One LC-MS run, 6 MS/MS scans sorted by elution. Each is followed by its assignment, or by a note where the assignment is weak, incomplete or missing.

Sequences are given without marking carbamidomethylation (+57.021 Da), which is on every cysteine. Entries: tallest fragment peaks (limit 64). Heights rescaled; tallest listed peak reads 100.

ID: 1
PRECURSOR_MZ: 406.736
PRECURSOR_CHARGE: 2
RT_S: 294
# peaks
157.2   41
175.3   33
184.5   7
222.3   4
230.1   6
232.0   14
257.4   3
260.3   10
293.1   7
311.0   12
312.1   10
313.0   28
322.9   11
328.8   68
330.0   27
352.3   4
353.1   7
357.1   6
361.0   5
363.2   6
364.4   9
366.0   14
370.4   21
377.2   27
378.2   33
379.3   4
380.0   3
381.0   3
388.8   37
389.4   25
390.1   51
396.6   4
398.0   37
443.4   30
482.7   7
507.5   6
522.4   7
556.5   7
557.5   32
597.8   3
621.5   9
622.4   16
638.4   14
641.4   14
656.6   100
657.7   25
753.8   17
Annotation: 175.3: y1; 232.0: y2; 443.4: y5; 222.3: y5++; 656.6: y7; 328.8: y7++; 370.4: b3; 638.4: b7; 157.2: y1-H2O; 352.3: b3-H2O; 507.5: b5-NH3; 621.5: b7-NH3; 398.0: p-H2O++; 657.7: y7 isotope
Call: RGRPGGGR
Estimated probability: 0.30
Alternative assignments: none of these (confidence 0.70)

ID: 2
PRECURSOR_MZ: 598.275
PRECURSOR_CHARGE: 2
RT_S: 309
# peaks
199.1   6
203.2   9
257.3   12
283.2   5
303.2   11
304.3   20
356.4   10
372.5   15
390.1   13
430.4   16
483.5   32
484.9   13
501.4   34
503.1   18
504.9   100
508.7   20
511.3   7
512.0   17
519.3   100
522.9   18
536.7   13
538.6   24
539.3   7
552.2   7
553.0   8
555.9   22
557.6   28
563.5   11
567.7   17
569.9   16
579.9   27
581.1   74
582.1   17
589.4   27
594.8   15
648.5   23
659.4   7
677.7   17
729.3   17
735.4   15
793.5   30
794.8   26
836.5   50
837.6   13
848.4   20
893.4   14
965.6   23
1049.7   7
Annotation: 303.2: y2; 519.3: y4; 648.5: y5; 735.4: y6; 836.5: y7; 965.6: y8; 483.5: y8++; 893.4: b8; 511.3: b9++; 501.4: y4-H2O; 659.4: b6-H2O; 203.2: a2; 589.4: p-H2O++; 837.6: y7 isotope
Call: TEETSESEKR
Estimated probability: 0.85
Alternative assignments: none of these (confidence 0.15)
Modified residues: none
Intensity explained: 35%
Backbone bonds with an ion: 7 of 9

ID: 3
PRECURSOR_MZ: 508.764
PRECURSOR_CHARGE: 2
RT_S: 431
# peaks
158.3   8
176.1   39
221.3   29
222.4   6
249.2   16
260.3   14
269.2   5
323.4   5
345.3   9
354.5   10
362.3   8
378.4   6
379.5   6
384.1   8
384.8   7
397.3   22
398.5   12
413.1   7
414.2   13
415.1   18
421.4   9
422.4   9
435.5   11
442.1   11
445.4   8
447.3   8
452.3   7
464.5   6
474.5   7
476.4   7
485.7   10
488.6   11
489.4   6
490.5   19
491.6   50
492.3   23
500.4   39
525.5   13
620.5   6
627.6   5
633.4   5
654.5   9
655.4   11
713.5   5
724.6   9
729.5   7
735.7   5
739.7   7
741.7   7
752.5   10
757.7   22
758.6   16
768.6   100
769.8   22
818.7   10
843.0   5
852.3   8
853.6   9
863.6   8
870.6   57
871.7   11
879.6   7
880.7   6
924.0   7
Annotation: 260.3: y2; 397.3: y3; 525.5: y4; 654.5: y5; 768.6: y6; 384.8: y6++; 435.5: y7++; 249.2: b2; 492.3: b4; 620.5: b5; 870.6: b7; 345.3: b3-H2O; 474.5: b4-H2O; 853.6: b7-NH3; 221.3: a2; 729.5: a6; 769.8: y6 isotope; 871.7: b7 isotope
Call: FTNEQHIK
Estimated probability: 0.90
Modified residues: none
Intensity explained: 43%
Backbone bonds with an ion: 7 of 7

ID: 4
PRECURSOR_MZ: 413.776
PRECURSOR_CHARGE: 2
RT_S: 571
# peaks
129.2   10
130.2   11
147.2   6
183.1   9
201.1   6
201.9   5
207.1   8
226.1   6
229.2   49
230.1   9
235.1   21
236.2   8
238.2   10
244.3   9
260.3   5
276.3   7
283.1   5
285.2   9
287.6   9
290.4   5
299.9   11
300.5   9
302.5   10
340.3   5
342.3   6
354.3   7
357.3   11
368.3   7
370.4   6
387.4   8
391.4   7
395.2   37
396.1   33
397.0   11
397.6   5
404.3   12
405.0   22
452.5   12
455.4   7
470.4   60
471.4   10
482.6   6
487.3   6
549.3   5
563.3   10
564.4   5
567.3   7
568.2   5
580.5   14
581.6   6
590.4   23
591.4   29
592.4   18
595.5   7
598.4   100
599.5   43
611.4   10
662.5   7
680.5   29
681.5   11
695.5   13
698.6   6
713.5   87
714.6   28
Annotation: 147.2: y1; 260.3: y2; 470.4: y4; 598.4: y5; 299.9: y5++; 713.5: y6; 229.2: b2; 357.3: b3; 567.3: b5; 680.5: b6; 129.2: y1-H2O; 130.2: y1-NH3; 695.5: y6-H2O; 340.3: b3-NH3; 549.3: b5-H2O; 662.5: b6-H2O; 405.0: p-H2O++; 471.4: y4 isotope; 599.5: y5 isotope; 681.5: b6 isotope; 714.6: y6 isotope
Call: IDKPILK
Estimated probability: 0.65
Alternative assignments: none of these (confidence 0.35)

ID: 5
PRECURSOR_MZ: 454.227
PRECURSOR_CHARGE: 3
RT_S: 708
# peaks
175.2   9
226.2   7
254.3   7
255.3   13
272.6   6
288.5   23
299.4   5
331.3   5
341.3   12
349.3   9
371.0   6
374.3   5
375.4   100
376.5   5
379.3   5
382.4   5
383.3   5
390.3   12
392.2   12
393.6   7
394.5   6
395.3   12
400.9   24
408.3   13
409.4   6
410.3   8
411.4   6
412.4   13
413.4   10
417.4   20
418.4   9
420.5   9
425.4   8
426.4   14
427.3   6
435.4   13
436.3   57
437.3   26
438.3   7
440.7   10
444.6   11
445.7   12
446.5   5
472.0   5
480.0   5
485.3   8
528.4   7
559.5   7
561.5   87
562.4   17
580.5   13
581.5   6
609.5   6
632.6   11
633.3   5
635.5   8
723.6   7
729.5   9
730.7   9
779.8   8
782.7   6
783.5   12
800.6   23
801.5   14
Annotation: 175.2: y1; 288.5: y2; 375.4: y3; 561.5: y4; 632.6: y5; 729.5: b6; 800.6: b7; 400.9: b7++; 376.5: y3 isotope; 562.4: y4 isotope; 801.5: b7 isotope
Call: KNQEDNAWSIR
Estimated probability: 0.95
Modified residues: none
Intensity explained: 39%
Backbone bonds with an ion: 5 of 10
From protein: Methylosome protein 50 (A0A8R2AGF2)

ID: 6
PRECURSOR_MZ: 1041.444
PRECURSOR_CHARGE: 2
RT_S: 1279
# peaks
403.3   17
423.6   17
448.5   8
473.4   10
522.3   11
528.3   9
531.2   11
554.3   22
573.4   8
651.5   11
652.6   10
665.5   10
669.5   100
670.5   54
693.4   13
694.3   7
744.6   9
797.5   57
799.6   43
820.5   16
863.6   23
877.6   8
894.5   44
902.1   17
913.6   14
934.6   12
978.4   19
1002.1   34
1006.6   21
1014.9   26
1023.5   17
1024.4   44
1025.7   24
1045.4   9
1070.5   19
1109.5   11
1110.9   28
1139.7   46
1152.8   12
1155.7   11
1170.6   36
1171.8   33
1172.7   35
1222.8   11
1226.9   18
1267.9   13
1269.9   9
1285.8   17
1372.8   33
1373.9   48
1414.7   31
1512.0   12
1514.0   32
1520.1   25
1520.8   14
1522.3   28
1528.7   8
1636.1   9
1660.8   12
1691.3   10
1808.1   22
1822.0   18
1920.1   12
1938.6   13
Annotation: 423.6: y3; 554.3: y4; 669.5: y5; 1170.6: y9; 1372.8: y11; 1520.1: y12; 448.5: b4; 1172.7: b10; 1528.7: b13; 651.5: y5-H2O; 1152.8: y9-H2O; 902.1: y15-H2O++; 693.4: b6-NH3; 894.5: b8-H2O; 1023.5: b9-H2O; 1155.7: b10-NH3; 797.5: y6 or b7; 1285.8: y10 or b11; 670.5: y5 isotope; 694.3: b6-NH3 isotope
Call: NFGEDFSDEMLKDMFEK
Estimated probability: 0.85
Alternative assignments: none of these (confidence 0.15)
Modified residues: none
Intensity explained: 39%
Backbone bonds with an ion: 8 of 16

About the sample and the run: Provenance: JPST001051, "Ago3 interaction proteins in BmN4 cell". Sample source (organism): Bombyx mori. BmN4 lysate in Co-IP buffer with or without EDTA; anti-Ago3 antibody crosslinked to Protein G Dynabeads; SDS elution; nanoLC-MS/MS on LTQ Orbitrap Velos, positive mode, CID; Sequest HT search against UniProt Bombyx mori. Sample details: strain: BmN4; material: cell lysate; extract: anti-Ago3 immunoprecipitate. Proteolysis was carried out with trypsin. The instrument in this experiment was LTQ Orbitrap Velos; ions were fragmented by CID. Expect fragment mass errors of up to 0.5 m/z.